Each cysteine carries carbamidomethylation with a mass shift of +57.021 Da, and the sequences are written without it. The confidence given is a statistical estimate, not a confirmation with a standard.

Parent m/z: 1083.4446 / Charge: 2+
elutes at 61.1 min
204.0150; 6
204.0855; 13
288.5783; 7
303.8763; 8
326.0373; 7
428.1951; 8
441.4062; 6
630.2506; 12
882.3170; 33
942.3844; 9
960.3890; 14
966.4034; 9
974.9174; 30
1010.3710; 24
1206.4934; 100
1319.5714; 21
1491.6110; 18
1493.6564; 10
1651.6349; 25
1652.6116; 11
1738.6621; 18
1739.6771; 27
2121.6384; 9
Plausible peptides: {"GCPLSCGDLPVQGGCGSECR": 0.90}
Chemical formula: C83H136N28O32S4
Theoretical neutral mass: 2164.8758 Da
Precursor error: -0.5 ppm
Matched intensity: 82%
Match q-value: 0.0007
Order taken from the database: G1-C2, P3-L4, G7-D8, P10-V11, G13-R20
Marked peaks:
- 882.3170: y8
- 1010.3710: y9
- 1206.4934: y11
- 1319.5714: y12
- 1491.6110: y14
- 1651.6349: y15
- 1738.6621: y16
- 974.9174: y18(2+)
- 428.1951: b4
- 960.3890: b9
- 966.4034: y18-NH3(2+)
- 942.3844: b9-H2O
- 630.2506: internal-PLSCGD
- 1739.6771: y16 iso1

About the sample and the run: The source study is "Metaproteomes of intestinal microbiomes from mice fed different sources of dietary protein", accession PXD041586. Sample conditions: strain: C57BL/6J; material: feces; treatment: 20% casein protein diet. Proteolytic enzyme: trypsin. These are HCD spectra acquired on Q Exactive HF.